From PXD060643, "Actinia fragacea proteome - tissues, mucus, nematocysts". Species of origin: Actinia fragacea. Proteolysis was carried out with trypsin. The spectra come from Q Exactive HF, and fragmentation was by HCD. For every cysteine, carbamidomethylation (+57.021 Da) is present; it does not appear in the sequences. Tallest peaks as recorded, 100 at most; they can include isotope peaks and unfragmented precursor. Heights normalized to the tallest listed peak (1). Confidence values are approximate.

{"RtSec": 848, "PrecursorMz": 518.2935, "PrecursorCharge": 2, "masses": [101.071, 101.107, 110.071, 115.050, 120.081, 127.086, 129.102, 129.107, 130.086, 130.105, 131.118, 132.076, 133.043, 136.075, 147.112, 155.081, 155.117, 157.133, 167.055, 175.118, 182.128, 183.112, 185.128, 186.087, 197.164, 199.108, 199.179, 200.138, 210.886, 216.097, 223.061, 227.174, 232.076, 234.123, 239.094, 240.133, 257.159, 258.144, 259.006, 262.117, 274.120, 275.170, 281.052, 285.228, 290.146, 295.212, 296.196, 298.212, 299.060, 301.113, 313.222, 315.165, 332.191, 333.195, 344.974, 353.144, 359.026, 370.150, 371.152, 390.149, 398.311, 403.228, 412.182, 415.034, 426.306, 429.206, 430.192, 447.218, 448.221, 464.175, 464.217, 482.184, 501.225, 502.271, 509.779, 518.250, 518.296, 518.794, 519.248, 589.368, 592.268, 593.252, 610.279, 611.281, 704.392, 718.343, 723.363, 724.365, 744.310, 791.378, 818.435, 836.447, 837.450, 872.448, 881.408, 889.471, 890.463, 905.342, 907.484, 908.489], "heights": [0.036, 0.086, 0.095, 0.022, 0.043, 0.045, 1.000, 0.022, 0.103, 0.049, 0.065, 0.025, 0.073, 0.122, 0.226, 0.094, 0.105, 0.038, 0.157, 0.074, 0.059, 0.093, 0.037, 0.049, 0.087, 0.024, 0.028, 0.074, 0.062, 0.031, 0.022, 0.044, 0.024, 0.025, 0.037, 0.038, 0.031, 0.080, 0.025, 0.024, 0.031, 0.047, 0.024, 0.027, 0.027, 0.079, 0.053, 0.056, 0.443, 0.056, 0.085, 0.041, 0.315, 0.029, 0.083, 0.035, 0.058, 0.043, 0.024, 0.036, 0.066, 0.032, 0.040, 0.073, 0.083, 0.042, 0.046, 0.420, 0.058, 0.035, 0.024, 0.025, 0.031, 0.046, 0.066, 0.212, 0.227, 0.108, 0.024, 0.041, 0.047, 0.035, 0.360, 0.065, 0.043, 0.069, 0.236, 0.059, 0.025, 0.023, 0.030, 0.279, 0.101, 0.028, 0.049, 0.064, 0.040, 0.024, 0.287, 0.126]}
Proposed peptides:
  KALLYDGQK (0.99)
Modifications: none; Formula: C47H78N12O14; Calculated monoisotopic mass: 1034.5760 Da; Error: -3.5 ppm; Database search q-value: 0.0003; Source protein: DELTA-actitoxin-Afr1c (A0A515MEN7); Location: 69-77; Precursor neutral mass: 1034.572 Da
Fragment ions: immonium Q = 101.07, a1 = 101.11, y1-H2O = 129.10, y1-NH3 = 130.09, y1-H2O+i = 130.11, immonium Y = 136.08, y1 = 147.11, int(AL-CO) = 157.13, b2-H2O = 182.13, b2-NH3 = 183.11, int(AL) = 185.13, int(GQ) = 186.09, int(LL-CO) = 199.18, b2 = 200.14, int(LL) = 227.17, y2-H2O = 257.16, y2-NH3 = 258.14, y2 = 275.17, a3 = 285.23, b3-H2O = 295.21, b3-NH3 = 296.20, int(ALL) = 298.21, int(DGQ) = 301.11, b3 = 313.22, y3-NH3 = 315.17, y3 = 332.19, y3+i = 333.20, a4 = 398.31, b4 = 426.31, y4-H2O = 429.21, y4-NH3 = 430.19, y4 = 447.22, y4+i = 448.22, int(YDGQ) = 464.18, precursor-NH3^2 = 509.78, precursor^2 = 518.30, precursor^2+i = 518.79, b5 = 589.37, y5-H2O = 592.27, y5-NH3 = 593.25, y5 = 610.28, y5+i = 611.28, b6 = 704.39, y6 = 723.36, y6+i = 724.37, y7-H2O = 818.44, y7 = 836.45, y7+i = 837.45, b8-NH3 = 872.45, b8 = 889.47, y8-NH3 = 890.46, y8 = 907.48, y8+i = 908.49